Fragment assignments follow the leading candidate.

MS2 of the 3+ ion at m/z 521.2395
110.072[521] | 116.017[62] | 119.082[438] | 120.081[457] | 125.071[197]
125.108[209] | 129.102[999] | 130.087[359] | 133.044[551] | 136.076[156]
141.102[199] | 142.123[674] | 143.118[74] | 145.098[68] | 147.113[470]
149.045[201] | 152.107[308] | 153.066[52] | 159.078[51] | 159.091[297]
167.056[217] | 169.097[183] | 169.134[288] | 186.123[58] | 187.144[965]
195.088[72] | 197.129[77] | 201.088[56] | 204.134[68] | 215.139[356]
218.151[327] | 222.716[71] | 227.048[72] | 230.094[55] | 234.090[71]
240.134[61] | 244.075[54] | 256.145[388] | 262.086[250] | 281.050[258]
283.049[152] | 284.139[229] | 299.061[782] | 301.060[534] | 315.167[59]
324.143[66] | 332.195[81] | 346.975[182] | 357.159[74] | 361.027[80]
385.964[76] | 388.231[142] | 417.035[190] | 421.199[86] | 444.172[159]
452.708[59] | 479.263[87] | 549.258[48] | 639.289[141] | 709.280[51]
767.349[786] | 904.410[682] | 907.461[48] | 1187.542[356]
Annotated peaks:
y1: 147.113
y2: 218.151
y3: 332.195
y4: 479.263
y4++: 240.134
y5: 639.289
y7: 767.349
y8: 904.410
y8++: 452.708
y10: 1187.542
b2: 215.139
y1-H2O: 129.102
y1-NH3: 130.087
y3-NH3: 315.167
b2-H2O: 197.129
b3-H2O: 357.159
a2: 187.144
internal HG: 195.088
internal TC[+57.0215]-CO: 234.090
internal TC[+57.0215]-H2O: 244.075
internal PW-CO: 256.145
internal TC[+57.0215]: 262.086
internal PW: 284.139
internal WH: 324.143
internal PWH: 421.199
internal C[+57.0215]PW: 444.172
internal PWHGA: 549.258
H immonium: 110.072
F immonium: 120.081
C(cam) immonium: 133.044
W immonium: 159.091
Interpretation: LTC[+57.0215]PWHGAC[+57.0215]FNAK
Confidence: 0.99
Formula: C69H100N20O18S2; Share of listed intensity explained: 60%; Bond coverage: 9 of 12; Precursor neutral mass: 1560.697 Da; Residues whose order the peaks leave open: L1-T2, P4-W5, G7-A8

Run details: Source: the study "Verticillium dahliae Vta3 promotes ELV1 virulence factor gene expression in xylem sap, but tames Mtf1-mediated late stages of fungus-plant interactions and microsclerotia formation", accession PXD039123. Organism(s): Verticillium dahliae JR2. Sample details: strain: JR2; material: mycelium; medium: potato dextrose medium; time: 5 days growth; extract: GFP-Trap pull-down eluate. The peptides come from proteins digested with trypsin. Instrument | Q Exactive HF. The software merged each recognised isotope cluster into one peak at charge 1.